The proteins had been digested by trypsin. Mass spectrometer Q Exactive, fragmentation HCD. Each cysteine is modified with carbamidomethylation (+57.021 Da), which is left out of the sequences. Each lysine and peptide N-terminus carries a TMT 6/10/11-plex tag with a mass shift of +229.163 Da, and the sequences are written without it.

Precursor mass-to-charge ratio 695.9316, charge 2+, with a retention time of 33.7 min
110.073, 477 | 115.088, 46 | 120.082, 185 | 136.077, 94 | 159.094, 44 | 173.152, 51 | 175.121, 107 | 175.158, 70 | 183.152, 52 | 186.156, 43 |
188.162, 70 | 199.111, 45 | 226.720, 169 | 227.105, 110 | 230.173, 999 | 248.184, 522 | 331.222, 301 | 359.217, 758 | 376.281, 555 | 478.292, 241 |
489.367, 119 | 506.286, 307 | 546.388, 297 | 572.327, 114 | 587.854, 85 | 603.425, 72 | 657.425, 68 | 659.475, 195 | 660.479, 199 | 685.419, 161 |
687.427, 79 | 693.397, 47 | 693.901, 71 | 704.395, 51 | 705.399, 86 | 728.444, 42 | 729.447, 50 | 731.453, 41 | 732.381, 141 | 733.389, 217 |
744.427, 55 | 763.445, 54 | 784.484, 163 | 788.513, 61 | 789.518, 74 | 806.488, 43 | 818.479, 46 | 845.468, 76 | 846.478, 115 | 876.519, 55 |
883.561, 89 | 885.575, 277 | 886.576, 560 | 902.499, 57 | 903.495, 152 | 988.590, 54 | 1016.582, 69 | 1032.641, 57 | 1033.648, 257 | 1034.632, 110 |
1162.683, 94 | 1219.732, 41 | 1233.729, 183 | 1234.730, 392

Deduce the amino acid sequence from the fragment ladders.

The precursor's neutral mass is 1389.849 Da, given m/z 695.9316 and charge 2+.

Starting from water plus a proton (19.018), the y series reads from the C-terminus:
y1 376.281: +357.263 = K(+229.16)
y2 489.367: +113.086 = L/I
y3 546.388: +57.021 = G
y4 659.475: +113.087 = L/I
y5 788.513: +129.038 = E
y6 885.575: +97.062 = P
y7 1032.641: +147.066 = F
How far from the last y ion to MH+? 358.21 = E with the terminal +229.16

Here is the b series, read from the N-terminus and starting from a proton (1.007):
b1 359.217: +358.210 = E with the terminal +229.16
b2 506.286: +147.069 = F
b4 732.381: +226.095 = possibly E + P (order not shown)
b5 845.468: +113.087 = L/I
b6 902.499: +57.031 = G
Step from the final b ion to the whole peptide (MH+ - H2O): 470.35 = possibly K(+229.16) + L/I (order not shown)

Spectrum assigned to EFPELGLK (calc. 1389.827 Da). The masses do not tell L from I, so that choice is not read from the ladders.

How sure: 99%
Fragment assignments:
F immonium	120.082
whole tag	230.173
a1	331.222
b1	359.217
y1	376.281
a2	478.292
y2	489.367
b2	506.286
y3	546.388
y4	659.475
precursor-NH3++	687.427
a4	704.395
b4	732.381
y5	788.513
b5	845.468
y6	885.575
b6	902.499
y7	1032.641